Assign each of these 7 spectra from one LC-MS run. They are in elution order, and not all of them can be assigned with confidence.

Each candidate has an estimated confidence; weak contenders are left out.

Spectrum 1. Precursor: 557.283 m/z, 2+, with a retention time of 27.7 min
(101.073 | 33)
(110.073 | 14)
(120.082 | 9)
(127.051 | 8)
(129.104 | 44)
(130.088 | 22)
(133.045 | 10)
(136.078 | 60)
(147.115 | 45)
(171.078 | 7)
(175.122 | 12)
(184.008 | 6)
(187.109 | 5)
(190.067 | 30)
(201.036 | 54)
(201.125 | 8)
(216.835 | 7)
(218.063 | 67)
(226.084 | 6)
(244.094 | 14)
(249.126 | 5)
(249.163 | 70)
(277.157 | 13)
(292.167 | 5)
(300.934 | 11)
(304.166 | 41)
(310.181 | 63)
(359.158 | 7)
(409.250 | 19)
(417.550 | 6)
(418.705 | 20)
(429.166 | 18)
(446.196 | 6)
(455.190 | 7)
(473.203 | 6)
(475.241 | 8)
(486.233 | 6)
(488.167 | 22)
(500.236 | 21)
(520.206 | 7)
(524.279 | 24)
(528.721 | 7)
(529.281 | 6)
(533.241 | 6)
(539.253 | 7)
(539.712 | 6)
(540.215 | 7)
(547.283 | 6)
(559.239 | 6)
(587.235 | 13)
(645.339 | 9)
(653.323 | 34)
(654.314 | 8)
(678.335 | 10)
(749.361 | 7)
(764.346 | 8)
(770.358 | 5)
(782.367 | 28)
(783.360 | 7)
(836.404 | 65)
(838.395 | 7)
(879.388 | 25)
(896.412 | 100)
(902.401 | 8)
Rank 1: YISAMKDER as its M+1 isotope
Confidence: secure
Alternative assignments: none close
Mods: none
Backbone bonds with an ion: 7 of 8
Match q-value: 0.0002
Ion assignments: 249.16 a2, 836.40 y7, 136.08 Y immonium, 304.17 y2, 418.71 y7^2, 277.16 b2, 175.12 y1, 678.34 y5, 475.24 y8^2, 749.36 y6, 547.28 y4, 529.28 y4-H2O

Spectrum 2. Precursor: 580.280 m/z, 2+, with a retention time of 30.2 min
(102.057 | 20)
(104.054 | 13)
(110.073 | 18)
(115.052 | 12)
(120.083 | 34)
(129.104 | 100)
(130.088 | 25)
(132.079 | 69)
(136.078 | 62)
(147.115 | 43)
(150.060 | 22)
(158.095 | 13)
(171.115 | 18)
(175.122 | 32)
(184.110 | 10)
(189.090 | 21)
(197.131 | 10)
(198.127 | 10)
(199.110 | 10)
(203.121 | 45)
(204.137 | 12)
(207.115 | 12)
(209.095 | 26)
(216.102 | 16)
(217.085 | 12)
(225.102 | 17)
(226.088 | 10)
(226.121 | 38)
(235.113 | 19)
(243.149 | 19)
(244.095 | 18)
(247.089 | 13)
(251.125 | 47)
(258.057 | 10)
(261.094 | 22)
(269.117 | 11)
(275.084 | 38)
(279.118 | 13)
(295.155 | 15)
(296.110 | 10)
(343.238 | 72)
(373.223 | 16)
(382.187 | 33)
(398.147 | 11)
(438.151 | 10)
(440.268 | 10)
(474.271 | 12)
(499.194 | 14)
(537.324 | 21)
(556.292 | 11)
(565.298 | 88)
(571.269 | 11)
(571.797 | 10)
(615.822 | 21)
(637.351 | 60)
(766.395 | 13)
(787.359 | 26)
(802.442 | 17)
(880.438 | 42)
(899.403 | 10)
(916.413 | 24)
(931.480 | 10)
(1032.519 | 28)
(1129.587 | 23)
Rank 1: FMNEPEHVR as its M+1 isotope
Confidence: favoured
Alternative assignments: none close
Ion assignments: 637.35 y5, 251.13 a2, 880.44 y7, 120.08 F immonium, 175.12 y1, 102.06 E immonium, 110.07 H immonium, 104.05 M immonium, 766.40 y6, 158.10 y1-NH3, 279.12 b2, 571.27 precursor-NH3^2

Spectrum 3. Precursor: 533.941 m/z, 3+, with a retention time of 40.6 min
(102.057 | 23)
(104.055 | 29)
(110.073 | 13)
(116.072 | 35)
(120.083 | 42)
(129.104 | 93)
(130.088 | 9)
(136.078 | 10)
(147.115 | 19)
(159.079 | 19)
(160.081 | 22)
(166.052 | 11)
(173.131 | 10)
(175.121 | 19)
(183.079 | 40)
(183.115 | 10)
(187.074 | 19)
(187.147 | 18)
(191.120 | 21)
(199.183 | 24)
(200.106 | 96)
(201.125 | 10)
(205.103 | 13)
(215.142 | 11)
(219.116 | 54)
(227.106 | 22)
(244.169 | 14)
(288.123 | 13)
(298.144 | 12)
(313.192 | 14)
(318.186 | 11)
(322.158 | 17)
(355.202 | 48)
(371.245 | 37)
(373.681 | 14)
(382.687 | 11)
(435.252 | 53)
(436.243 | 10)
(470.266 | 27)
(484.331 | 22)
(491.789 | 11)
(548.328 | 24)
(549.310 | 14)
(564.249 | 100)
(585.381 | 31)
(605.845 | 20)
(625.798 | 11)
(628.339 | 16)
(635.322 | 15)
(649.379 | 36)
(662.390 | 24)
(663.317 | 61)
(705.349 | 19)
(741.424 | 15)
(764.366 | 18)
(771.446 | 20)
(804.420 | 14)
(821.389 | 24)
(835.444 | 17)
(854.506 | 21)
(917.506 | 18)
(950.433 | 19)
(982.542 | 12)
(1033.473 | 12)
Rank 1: RYDEVTGETILM(ox)R as its M+1 isotope
Confidence: secure
Alternative assignments: none close
Mods: oxidation on M12
Backbone bonds with an ion: 8 of 12
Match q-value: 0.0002
Ion assignments: 564.25 b4, 663.32 b5, 371.25 y3-CH4SO, 649.38 y5, 585.38 y5-CH4SO, 104.06 M immonium, 548.33 y4, 821.39 b7, 102.06 E immonium, 484.33 y4-CH4SO, 771.45 y7-CH4SO, 175.12 y1, 950.43 b8, 764.37 b6, 322.16 y2, 835.44 y7, 635.32 a5, 373.68 b6-H2O^2, 288.12 internal-TGE, 1033.47 b9-H2O, 382.69 b6^2, 136.08 Y immonium

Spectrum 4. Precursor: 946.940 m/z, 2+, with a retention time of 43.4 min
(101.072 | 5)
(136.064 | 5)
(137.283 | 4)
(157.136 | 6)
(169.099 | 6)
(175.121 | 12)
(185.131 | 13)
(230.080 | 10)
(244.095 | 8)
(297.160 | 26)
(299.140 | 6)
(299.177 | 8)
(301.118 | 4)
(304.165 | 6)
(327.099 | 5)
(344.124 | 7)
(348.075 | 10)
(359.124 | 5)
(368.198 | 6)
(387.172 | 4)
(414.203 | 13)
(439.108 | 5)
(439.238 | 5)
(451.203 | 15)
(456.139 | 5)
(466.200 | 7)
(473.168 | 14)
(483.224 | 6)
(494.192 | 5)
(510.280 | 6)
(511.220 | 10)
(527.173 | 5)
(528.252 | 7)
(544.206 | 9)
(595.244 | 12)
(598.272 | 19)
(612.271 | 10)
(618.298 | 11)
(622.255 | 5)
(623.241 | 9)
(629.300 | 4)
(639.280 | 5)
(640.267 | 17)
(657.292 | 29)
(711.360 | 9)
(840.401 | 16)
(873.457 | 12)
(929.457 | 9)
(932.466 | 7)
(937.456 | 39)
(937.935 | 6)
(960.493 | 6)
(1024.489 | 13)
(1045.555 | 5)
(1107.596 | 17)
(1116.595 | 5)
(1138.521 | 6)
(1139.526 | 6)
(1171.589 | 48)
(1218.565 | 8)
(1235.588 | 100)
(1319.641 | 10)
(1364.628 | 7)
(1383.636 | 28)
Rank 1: LANDNEPNSPELFM(ox)ER as its M+1 isotope
Confidence: secure
Alternative assignments: none close
Mods: oxidation on M14
Backbone bonds with an ion: 13 of 15
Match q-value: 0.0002
Ion assignments: 1235.59 y10, 1171.59 y10-CH4SO, 937.46 y7, 657.29 b6, 598.27 y4, 640.27 b6-NH3, 840.40 y6, 451.20 y3, 473.17 internal-NDNE, 414.20 b4, 185.13 b2, 1024.49 y8, 175.12 y1, 873.46 y7-CH4SO, 618.30 y10^2, 230.08 internal-ND, 511.22 b5-NH3, 711.36 y5, 299.18 b3, 244.10 internal-NE, 1218.57 y10-NH3, 1364.63 y11, 528.25 b5, 344.12 internal-NDN, 304.17 y2, 937.94 precursor-NH3^2, 299.14 internal-PNS, 157.14 a2, 960.49 y8-CH4SO, 359.12 internal-DNE, 639.28 b6-H2O, 629.30 a6, 301.12 internal-AND

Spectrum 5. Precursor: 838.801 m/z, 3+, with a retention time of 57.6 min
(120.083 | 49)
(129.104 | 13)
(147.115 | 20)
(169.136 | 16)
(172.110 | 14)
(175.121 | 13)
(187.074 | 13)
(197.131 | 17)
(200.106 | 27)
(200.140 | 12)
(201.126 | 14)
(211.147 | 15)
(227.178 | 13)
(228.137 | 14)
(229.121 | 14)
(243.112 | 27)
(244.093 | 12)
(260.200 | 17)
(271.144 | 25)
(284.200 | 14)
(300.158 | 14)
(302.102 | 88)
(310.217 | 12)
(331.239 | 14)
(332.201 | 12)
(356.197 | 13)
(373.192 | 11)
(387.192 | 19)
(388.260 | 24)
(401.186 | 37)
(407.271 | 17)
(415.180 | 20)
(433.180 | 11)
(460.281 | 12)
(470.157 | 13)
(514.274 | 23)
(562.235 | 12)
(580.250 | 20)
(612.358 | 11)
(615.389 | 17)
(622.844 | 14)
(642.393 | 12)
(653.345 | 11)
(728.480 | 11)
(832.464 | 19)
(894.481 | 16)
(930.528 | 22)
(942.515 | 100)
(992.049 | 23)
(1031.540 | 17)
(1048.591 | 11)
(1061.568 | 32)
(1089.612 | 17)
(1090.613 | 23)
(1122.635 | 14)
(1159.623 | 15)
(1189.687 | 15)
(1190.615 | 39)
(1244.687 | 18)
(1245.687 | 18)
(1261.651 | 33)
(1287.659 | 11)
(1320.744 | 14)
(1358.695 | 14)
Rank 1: QAAFLVPTTILAQQHYESLVQR as its M+1 isotope
Confidence: probable
Alternative assignments: none close
Mods: none
Backbone bonds with an ion: 10 of 21
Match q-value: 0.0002
Ion assignments: 942.52 y16^2, 120.08 F immonium, 401.19 b4-NH3, 200.11 b2, 271.14 b3, 992.05 y17^2, 514.27 b5-NH3, 832.46 precursor-H2O^3, 1031.54 y8, 894.48 y7, 300.16 internal-PTT, 1358.70 y11, 172.11 a2, 175.12 y1, 310.22 internal-LVP, 332.20 internal-AFL, 1287.66 y10, 612.36 b6-H2O, 1048.59 y18^2

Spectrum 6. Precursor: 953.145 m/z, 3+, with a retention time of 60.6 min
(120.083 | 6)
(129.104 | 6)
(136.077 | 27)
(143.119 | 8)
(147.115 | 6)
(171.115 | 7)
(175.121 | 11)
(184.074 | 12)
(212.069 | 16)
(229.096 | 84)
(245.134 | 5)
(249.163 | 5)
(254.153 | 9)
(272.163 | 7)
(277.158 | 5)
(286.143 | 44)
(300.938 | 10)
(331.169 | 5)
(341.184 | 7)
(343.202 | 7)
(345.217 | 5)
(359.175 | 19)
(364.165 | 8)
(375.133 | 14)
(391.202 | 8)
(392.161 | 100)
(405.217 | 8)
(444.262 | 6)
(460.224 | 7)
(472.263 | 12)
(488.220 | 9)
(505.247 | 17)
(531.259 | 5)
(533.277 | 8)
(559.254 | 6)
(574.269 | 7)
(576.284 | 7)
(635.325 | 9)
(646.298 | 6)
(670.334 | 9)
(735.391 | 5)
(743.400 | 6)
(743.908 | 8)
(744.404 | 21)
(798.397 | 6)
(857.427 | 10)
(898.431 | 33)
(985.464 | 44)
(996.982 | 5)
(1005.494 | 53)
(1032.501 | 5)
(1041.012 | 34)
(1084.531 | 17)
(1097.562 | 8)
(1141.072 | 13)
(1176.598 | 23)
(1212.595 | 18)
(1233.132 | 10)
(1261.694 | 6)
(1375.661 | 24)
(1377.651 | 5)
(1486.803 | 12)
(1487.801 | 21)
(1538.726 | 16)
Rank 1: NNYLASLAPFNLYYQVSPMHQTER as its M+1 isotope
Confidence: secure
Alternative assignments: none close
Mods: none
Backbone bonds with an ion: 17 of 23
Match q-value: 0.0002
Ion assignments: 392.16 b3, 229.10 b2, 1005.49 y16^2, 985.46 y8, 1041.01 y17^2, 898.43 y7, 136.08 Y immonium, 1375.66 y11, 1176.60 y20^2, 359.18 internal-PFN, 1212.60 y10, 1084.53 y9, 505.25 b4, 212.07 b2-NH3, 1538.73 y12, 375.13 b3-NH3, 1141.07 y19^2, 472.26 internal-PFNL, 175.12 y1, 1233.13 y21^2, 670.33 y5, 488.22 b4-NH3, 254.15 internal-LAS-H2O, 635.33 internal-PFNLY, 405.22 y3, 364.17 a3, 1097.56 y18^2, 533.28 y4, 391.20 internal-NYL, 272.16 internal-LAS, 576.28 b5, 343.20 internal-ASLA, 559.25 b5-NH3, 120.08 F immonium, 798.40 internal-PFNLYY, 996.98 y16-NH3^2, 277.16 internal-YL, 249.16 internal-YL-CO, 1032.50 y17-NH3^2, 245.13 internal-PF

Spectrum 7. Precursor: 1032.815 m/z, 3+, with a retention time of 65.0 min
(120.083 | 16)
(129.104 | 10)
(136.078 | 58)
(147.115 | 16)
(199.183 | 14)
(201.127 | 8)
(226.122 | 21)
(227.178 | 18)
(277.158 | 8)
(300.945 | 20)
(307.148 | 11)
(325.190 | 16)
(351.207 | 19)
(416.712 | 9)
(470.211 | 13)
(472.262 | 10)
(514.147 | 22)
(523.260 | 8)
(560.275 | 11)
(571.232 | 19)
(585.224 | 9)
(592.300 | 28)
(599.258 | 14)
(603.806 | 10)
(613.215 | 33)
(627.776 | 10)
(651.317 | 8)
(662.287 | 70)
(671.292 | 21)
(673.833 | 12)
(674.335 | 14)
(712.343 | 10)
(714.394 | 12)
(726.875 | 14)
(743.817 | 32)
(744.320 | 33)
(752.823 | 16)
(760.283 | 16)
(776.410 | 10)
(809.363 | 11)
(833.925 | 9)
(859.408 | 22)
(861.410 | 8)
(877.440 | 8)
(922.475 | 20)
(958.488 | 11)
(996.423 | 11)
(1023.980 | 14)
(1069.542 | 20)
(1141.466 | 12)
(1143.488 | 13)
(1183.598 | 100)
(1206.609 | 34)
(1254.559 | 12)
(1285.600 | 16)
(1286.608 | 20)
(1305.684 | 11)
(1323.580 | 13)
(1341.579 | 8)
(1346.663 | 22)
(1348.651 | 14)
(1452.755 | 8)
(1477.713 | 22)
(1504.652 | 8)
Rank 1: M(ox)GEEPTHEDVLSYIMYPQVFLEYC(cam)K as its M+2 isotope
Confidence: secure
Alternative assignments: none close
Mods: oxidation on M1 and carbamidomethylation on C24
Backbone bonds with an ion: 14 of 24
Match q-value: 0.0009
Ion assignments: 1183.60 y9, 662.29 b12-H2O^2, 136.08 Y immonium, 744.32 b13-H2O^2 iso1, 743.82 b13-H2O^2, 592.30 y9^2, 859.41 y6, 1477.71 y11, 1346.66 y10, 226.12 internal-PQ, 671.29 b12^2, 571.23 b10^2, 752.82 b13^2, 147.12 y1, 120.08 F immonium, 325.19 internal-PQV, 674.34 y10^2 iso1, 599.26 y4, 1323.58 b12-H2O, 470.21 y3, 1254.56 b11, 673.83 y10^2, 714.39 internal-PQVFLE, 1141.47 b10, 307.15 y2, 958.49 y7, 809.36 b14^2, 627.78 b11^2, 712.34 y5, 472.26 internal-PQVF, 129.10 y1-H2O, 201.13 internal-LS, 877.44 y13^2, 277.16 internal-YI, 1341.58 b12, 1504.65 b13

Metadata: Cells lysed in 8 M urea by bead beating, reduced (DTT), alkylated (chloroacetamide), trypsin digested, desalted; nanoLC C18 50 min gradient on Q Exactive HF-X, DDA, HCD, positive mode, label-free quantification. The peptides result from digestion with trypsin. Precursors were fragmented using HCD; instrument: Q Exactive HF-X.